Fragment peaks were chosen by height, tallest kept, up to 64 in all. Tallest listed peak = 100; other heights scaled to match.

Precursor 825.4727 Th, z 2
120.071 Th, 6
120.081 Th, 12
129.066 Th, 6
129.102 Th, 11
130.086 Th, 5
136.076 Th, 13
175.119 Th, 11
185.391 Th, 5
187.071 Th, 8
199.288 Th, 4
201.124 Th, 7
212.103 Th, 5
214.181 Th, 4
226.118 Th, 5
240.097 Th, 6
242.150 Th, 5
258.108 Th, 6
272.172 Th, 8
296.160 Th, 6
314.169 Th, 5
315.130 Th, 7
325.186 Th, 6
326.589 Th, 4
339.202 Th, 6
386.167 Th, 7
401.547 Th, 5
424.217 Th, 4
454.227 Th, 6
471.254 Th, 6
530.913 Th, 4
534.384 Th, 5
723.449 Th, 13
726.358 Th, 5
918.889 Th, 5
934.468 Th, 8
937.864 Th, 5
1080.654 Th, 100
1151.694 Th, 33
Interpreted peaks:
- immonium F, 120.081
- b2+, 129.066
- y1+, 175.119
- int. GE, 187.071
- int. PQ, 226.118
- b3-H2O+, 240.097
- int. QL, 242.150
- b3+, 258.108
- y2+, 272.172
- int. GEQ, 315.130
- int. LPQ, 339.202
- b4+, 386.167
- y6+, 723.449
- y9+, 1080.654
- y10+, 1151.694
Proposed peptide: AGEQLAPFLPQLIPR (prob. 0.99)
Formula: C77H124N20O20
Precursor error: +0.5 ppm
Backbone bonds with an ion: 8 of 14
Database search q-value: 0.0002
Neutral mass: 1648.931 Da
Order not shown by the fragments: A1-G2, P7-L9, P10-I13

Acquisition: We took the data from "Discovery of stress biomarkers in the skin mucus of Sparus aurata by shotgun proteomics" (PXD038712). The sample analysed here came from Sparus aurata. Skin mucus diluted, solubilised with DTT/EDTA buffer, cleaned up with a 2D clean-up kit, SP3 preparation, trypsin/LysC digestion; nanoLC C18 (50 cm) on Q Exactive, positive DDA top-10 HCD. Experimental condition: material: skin mucus; treatment: hypoxia. enzyme=trypsin. Data acquired on Q Exactive.